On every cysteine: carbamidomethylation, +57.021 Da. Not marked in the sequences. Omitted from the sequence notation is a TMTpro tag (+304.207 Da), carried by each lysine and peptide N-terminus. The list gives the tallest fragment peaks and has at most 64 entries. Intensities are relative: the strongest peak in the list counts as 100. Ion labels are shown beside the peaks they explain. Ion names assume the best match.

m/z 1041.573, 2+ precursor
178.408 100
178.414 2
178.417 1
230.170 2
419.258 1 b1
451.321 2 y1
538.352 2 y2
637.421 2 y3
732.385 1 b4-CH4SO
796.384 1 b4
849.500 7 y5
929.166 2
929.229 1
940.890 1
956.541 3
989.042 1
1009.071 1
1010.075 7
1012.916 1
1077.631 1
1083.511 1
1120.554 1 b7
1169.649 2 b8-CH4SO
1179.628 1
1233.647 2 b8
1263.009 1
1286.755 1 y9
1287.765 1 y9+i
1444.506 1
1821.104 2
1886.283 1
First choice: NTM[Oxidation]EPLNIPDVSK (0.90)
Chemical formula: C78[13C]14H154N18[15N]4O29S
Cleavages seen: 7 of 12
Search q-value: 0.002
From protein: cGMP-specific 3',5'-cyclic phosphodiesterase (PDE5A, O76074)
Protein positions: 417-429
Taxon: Homo sapiens
Observed mass: 2081.131 Da
Order not shown by the fragments: T2-E4, P5-N7, P9-D10

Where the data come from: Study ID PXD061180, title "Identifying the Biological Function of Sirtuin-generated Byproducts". This one is from Homo sapiens. Sample conditions: strain: HCT116; material: cell lysate; extract: soluble fraction after 48-58 °C heat gradient; multiplexed treatments: water control, O-acetyl-ADP-ribose, ADP-ribose, nicotinamide, NAD, AMP (1 mM each). Digestion was done with trypsin. Instrument: Orbitrap Fusion Lumos; fragmentation: HCD.